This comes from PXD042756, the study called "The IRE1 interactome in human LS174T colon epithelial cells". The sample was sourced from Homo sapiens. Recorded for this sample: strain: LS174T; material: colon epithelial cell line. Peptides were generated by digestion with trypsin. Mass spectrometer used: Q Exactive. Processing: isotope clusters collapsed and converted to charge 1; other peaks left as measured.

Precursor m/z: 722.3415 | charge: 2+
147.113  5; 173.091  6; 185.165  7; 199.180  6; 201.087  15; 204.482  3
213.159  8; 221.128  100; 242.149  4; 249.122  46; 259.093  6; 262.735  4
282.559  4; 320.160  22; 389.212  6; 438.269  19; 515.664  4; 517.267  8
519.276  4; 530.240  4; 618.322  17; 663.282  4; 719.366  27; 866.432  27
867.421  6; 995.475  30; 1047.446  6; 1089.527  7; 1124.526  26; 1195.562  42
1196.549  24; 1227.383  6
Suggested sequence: TFAEEFTTQNQK
How sure: 99%
PTMs: none
Share of listed intensity explained: 76%
Cleavages seen: 9 of 11
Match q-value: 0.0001
Organism: Homo sapiens
Precursor neutral mass: 1442.668 Da
Peptide ends: one end was not made by the enzyme
Residues the ladder does not order: T1-F2, N10-Q11
Interpreted peaks:
y1 147.113
y3 389.212
y4 517.267
y5 618.322
y6 719.366
y7 866.432
y8 995.475
y9 1124.526
y10 1195.562
b2 249.122
b3 320.160
a2 221.128
internal-AE-CO 173.091
internal-AE 201.087
internal-EE 259.093